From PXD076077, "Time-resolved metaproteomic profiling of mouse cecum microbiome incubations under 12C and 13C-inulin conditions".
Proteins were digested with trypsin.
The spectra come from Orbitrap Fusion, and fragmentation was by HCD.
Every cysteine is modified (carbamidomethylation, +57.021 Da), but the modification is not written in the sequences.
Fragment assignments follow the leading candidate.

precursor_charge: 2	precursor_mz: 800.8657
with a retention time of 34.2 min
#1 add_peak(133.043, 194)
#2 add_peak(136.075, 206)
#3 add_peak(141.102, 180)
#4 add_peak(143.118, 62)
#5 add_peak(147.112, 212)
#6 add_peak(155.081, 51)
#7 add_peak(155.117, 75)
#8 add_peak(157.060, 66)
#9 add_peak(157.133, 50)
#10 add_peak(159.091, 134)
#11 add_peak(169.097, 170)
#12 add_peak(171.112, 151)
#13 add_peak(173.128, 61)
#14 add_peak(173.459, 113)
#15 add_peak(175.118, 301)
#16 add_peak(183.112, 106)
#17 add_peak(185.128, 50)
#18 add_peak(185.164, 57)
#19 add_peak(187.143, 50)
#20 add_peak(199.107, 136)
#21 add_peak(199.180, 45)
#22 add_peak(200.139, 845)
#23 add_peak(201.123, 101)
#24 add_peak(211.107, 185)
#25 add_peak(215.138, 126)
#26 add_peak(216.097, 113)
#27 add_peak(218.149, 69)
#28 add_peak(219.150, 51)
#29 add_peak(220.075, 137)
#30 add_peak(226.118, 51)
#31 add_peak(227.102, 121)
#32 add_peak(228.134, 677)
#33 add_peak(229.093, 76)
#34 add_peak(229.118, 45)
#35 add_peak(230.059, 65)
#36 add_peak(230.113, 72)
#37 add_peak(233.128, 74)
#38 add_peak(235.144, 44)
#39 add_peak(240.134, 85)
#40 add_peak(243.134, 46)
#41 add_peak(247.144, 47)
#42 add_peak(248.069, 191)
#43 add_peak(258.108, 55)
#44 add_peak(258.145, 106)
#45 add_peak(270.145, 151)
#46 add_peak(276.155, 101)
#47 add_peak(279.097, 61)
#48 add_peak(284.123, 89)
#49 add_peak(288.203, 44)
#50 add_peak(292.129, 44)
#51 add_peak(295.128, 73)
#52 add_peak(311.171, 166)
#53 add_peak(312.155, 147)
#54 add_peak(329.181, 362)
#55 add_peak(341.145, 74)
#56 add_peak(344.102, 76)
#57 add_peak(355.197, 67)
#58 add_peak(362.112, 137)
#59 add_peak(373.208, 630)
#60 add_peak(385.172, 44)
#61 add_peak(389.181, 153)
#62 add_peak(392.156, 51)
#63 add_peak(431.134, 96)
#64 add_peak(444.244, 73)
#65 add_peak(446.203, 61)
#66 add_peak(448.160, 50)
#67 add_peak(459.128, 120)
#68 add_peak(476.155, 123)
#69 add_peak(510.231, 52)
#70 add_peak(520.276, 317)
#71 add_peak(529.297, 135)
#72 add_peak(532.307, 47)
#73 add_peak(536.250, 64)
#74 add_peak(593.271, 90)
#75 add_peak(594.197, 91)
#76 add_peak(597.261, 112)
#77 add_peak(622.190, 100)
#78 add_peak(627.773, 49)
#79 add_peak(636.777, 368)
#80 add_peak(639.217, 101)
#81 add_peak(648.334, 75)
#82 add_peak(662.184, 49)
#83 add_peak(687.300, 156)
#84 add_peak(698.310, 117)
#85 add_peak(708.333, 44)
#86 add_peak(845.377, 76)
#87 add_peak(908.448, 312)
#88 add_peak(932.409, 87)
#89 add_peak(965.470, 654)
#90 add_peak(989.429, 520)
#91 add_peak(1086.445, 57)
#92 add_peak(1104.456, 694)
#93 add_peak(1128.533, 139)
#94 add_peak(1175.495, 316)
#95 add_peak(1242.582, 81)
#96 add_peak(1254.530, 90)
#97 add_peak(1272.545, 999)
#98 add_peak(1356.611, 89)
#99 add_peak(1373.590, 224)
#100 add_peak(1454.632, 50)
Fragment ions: {"175.118": "y1 +R", "510.231": "y4 +GYD", "597.261": "y5 +S", "698.310": "y6 +T", "845.377": "y7 +F", "932.409": "y8 +S", "989.429": "y9 +G", "1104.456": "y10 +N[+0.9840]", "1175.495": "y11 +A", "1272.545": "y12 +P", "636.777": "y12^2+", "1373.590": "y13 +T", "687.300": "y13^2+", "228.134": "b2 +NI", "329.181": "b3 +T", "1086.445": "y10-H2O", "1254.530": "y12-H2O", "627.773": "y12-H2O^2+", "211.107": "b2-NH3", "311.171": "b3-H2O", "312.155": "b3-NH3", "200.139": "a2", "141.102": "internal-PA-CO", "169.097": "internal-PA", "171.112": "internal-TP-CO", "187.143": "internal-IT-CO", "199.107": "internal-TP", "215.138": "internal-IT", "270.145": "internal-TPA", "279.097": "internal-YD", "284.123": "internal-PAN[+0.9840]", "292.129": "internal-GSF", "341.145": "internal-PAN[+0.9840]G", "385.172": "internal-TPAN[+0.9840]", "136.075": "imm(Y)"}
Hits:
#1 NITPAN[+0.9840]GSFTSGYDR, secure
Modifications: deamidation on N6 | Explained intensity: 53% | Cleavages seen: 11 of 14 | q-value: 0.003